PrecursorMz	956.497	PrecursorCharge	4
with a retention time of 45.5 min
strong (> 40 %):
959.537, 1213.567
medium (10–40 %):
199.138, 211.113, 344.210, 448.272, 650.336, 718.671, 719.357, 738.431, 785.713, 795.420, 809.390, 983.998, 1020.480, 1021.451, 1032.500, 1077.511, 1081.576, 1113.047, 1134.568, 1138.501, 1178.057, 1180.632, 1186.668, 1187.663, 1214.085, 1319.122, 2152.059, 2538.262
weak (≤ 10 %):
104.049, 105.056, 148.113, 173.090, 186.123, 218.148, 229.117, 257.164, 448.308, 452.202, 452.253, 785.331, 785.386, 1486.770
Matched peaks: 959.537 = y9, 650.336 = y6, 2538.262 = b25, 2152.059 = b21, 448.272 = y4, 1021.451 = b11, 1032.500 = b20-NH3^2+, 1134.568 = b12, 1186.668 = y11, 785.386 = b23^3+
Match: NAEGHIDLGGGLTMTQKELDAMAALVVQPVLSDISTK
Conf.: 90%
Mods: none; Elemental formula: C164H276N44O56S2; Explained intensity: 37%; Bond coverage: 9 of 36; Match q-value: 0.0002; Precursor neutral mass: 3821.959 Da

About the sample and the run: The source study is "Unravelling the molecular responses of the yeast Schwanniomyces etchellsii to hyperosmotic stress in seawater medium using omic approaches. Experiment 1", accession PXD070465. Peptides were produced with trypsin as the protease. Instrument used: TripleTOF 6600+.